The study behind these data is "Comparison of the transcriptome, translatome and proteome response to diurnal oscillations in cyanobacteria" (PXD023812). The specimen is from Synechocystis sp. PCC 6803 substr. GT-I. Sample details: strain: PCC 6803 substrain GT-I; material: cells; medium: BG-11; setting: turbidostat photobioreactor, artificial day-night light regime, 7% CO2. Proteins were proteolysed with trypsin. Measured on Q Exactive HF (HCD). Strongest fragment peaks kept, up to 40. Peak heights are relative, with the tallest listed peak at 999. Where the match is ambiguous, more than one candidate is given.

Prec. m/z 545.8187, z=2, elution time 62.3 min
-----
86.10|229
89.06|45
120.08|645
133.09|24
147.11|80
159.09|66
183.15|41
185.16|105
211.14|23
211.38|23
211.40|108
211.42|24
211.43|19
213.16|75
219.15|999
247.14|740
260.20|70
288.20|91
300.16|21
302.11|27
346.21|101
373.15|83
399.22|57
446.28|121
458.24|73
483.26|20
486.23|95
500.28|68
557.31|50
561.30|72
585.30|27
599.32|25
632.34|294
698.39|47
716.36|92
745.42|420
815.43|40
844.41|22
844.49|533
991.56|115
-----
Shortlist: {"VFVLADWLK": "99%"}
Theoretical neutral mass: 1089.6223 Da
Bond coverage: 8 of 8
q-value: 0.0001
From protein: Slr1097 protein (slr1097, P72741)
Location: 126-134
Precursor neutral mass: 1089.623 Da
Residues whose order the peaks leave open: none
Marked peaks: 147.11 (y1) | 260.20 (y2) | 446.28 (y3) | 561.30 (y4) | 632.34 (y5) | 745.42 (y6) | 844.49 (y7) | 991.56 (y8) | 247.14 (b2) | 346.21 (b3) | 219.15 (a2) | 185.16 (internal VL-CO) | 213.16 (internal VL) | 300.16 (internal LAD) | 302.11 (internal DW) | 373.15 (internal ADW) | 399.22 (internal VLAD) | 486.23 (internal LADW) | 86.10 (imm L/I) | 120.08 (imm F) | 159.09 (imm W)